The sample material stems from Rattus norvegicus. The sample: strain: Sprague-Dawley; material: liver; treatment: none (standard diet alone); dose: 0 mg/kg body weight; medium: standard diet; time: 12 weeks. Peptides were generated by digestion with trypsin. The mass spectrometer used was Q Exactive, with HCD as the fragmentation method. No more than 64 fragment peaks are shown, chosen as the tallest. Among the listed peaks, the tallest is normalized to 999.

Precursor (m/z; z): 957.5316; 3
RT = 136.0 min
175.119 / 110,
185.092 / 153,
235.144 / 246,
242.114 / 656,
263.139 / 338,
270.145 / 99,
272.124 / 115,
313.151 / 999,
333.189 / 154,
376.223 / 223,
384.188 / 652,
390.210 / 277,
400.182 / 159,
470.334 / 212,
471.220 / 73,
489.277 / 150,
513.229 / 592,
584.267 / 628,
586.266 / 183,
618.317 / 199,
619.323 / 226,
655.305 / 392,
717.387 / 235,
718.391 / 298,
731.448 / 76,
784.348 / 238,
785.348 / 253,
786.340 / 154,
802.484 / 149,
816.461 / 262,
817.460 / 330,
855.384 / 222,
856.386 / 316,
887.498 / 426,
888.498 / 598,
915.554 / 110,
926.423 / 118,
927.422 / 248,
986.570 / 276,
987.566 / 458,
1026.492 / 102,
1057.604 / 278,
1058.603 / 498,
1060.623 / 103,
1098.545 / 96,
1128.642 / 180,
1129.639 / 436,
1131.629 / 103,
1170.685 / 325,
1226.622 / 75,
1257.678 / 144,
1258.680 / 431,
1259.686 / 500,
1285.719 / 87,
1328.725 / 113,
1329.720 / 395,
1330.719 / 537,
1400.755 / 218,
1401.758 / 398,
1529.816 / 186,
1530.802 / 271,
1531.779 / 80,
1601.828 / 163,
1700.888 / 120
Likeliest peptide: VYLVQVLYHVEELDPSALANFPLLK
Conf.: good
Alternatives: none in contention
Elemental formula: C137H212N30O37
Theoretical neutral mass: 2869.5630 Da
Bonds covered: 8 of 24
From protein: Glutathione S-transferase alpha-3 (Gsta3, P04904)
Taxon: Rattus norvegicus
Precursor neutral mass: 2869.573 Da
Residues whose order the peaks leave open: V1-Y2, V4-L13, P15-A17, N20-F21, P22-K25
Interpreted peaks:
m/z 235.144: a2
m/z 263.139: b2
m/z 376.223: b3
m/z 470.334: y4
m/z 731.448: y6
m/z 802.484: y7
m/z 915.554: y8
m/z 1170.685: y11
m/z 1285.719: y12
m/z 1700.888: b14